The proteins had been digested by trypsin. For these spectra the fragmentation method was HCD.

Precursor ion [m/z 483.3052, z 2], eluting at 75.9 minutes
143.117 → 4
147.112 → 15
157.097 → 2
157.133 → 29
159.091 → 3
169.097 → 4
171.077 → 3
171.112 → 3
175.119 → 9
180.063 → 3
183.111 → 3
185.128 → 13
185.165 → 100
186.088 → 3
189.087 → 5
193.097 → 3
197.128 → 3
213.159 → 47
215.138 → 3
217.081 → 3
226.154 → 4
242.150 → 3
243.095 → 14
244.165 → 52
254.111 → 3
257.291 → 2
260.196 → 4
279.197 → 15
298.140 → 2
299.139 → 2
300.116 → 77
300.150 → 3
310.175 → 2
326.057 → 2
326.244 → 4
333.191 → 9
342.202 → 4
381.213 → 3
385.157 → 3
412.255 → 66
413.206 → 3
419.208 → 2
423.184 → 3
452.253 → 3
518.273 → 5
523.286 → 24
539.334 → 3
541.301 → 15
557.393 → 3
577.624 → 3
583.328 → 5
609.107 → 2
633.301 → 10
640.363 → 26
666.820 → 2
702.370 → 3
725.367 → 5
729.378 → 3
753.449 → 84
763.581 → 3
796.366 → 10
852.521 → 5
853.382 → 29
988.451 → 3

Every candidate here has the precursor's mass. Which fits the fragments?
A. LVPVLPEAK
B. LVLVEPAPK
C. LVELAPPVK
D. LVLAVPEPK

B

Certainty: almost certain, 99%
Assigned peaks: 147.112 = y(1) | 169.097 = int PA | 185.165 = a(2) | 213.159 = b(2) | 226.154 = y(2)-18 | 244.165 = y(2) | 298.140 = int EPA | 326.244 = b(3) | 342.202 = int LVE | 412.255 = y(4) | 523.286 = y(5)-18 | 541.301 = y(5) | 640.363 = y(6) | 753.449 = y(7) | 852.521 = y(8)